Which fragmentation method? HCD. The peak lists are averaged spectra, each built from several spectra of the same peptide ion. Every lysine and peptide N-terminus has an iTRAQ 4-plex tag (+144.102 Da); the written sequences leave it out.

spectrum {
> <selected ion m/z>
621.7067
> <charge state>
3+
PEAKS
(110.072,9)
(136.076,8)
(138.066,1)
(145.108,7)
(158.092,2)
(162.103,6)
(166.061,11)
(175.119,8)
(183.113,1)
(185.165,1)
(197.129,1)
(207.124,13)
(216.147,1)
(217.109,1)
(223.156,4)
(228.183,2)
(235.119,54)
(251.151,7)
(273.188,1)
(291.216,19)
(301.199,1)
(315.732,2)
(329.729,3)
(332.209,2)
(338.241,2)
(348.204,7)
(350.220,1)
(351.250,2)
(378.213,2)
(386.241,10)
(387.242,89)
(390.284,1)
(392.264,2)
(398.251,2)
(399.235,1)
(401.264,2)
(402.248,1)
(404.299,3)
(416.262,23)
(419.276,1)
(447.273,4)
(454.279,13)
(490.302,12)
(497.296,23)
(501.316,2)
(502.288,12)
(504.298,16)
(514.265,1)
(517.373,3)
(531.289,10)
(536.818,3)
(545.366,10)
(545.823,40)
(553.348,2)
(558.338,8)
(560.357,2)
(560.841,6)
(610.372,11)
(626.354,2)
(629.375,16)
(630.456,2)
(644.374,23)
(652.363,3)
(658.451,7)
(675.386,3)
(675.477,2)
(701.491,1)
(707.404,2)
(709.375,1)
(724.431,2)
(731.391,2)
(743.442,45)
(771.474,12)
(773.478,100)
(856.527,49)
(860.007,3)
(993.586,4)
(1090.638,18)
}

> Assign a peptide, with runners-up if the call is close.
AGKLDPHLVLDQLR
Certainty: 0.99

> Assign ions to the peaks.
y_1 175.12, y_3 416.26, y_4 531.29, y_5 644.37, y_6 743.44, y_7 856.53, y_8 993.59, y_8 2+ 497.30, y_9 1090.64, y_9 2+ 545.82, b_1 216.15, b_3 545.37, b_3 2+ 273.19, b_4 658.45, b_4 2+ 329.73, b_5 773.48, b_5 2+ 387.24, b_7 2+ 504.30, b_8 2+ 560.84, b_9 2+ 610.37, b_11 2+ 724.43, y_1-NH3 158.09, y_3-H2O 398.25, y_3-NH3 399.24, y_4-NH3 514.27, y_9-H2O 2+ 536.82, a_3 517.37, a_4 630.46, int. PH-CO 207.12, int. HL-CO 223.16, int. PH 235.12, int. HL 251.15, int. PHL 348.20, int. HLV 350.22, int. PHLV 447.27, int. KLD 501.32, int. GKLD 558.34, int. PHLVL 560.36, int. PHLVLD 675.39, immonium H 110.07, cleaved tag 145.11

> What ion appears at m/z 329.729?
The ion b_4 2+ gives the peak at m/z 329.729; it corresponds to the first 4 residues (AGKL), charge 2+.